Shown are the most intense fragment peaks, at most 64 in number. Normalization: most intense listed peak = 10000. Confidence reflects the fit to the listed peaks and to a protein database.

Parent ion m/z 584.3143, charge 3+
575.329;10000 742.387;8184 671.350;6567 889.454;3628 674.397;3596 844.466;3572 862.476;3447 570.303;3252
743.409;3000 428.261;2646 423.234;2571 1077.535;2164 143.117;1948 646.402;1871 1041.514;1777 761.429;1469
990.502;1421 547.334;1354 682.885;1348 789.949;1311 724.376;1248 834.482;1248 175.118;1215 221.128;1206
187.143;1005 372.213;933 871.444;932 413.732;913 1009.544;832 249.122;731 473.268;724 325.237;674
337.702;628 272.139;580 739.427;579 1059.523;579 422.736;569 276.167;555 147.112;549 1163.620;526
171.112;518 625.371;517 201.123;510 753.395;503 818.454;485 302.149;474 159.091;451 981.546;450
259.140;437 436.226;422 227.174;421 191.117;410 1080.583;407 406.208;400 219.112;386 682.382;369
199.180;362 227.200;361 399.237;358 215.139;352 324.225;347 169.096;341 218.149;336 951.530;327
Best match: RTVAFVSTFATFFTR [0.99]
Molecular formula: C83H123N21O21
Monoisotopic mass: 1749.9202 Da
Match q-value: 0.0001
Species: Drosophila melanogaster
Observed mass: 1749.921 Da
Residues whose order the peaks leave open: R1-A4
Explained peaks: [(575.329, "b5"), (742.387, "y6"), (671.350, "y5"), (889.454, "y7"), (674.397, "b6"), (844.466, "b8-H2O"), (862.476, "b8"), (570.303, "y4"), (428.261, "b4"), (423.234, "y3"), (1077.535, "y9"), (143.117, "internal VA-CO"), (646.402, "a6"), (761.429, "b7"), (990.502, "y8"), (547.334, "a5"), (724.376, "y6-H2O"), (834.482, "a8"), (175.118, "y1"), (221.128, "internal TF-CO"), (372.213, "b7-H2O²⁺"), (871.444, "y7-H2O"), (1009.544, "b9"), (249.122, "internal TF"), (337.702, "b6²⁺"), (1059.523, "y9-H2O"), (422.736, "b8-H2O²⁺"), (276.167, "y2"), (1163.620, "b11-H2O"), (171.112, "internal VA"), (201.123, "internal TV"), (981.546, "a9"), (259.140, "y2-NH3"), (436.226, "y7-H2O²⁺"), (191.117, "internal AF-CO"), (1080.583, "b10"), (406.208, "y3-NH3"), (219.112, "internal AF")]

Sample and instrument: The sample was obtained from Drosophila melanogaster. Sample details: material: ovary; genotype: transgenic Zucchini-TurboID; treatment: bait: Zucchini-TurboID; extract: streptavidin-enriched biotinylated peptides. Digest: trypsin. Instrument = Orbitrap Eclipse; fragmentation = HCD.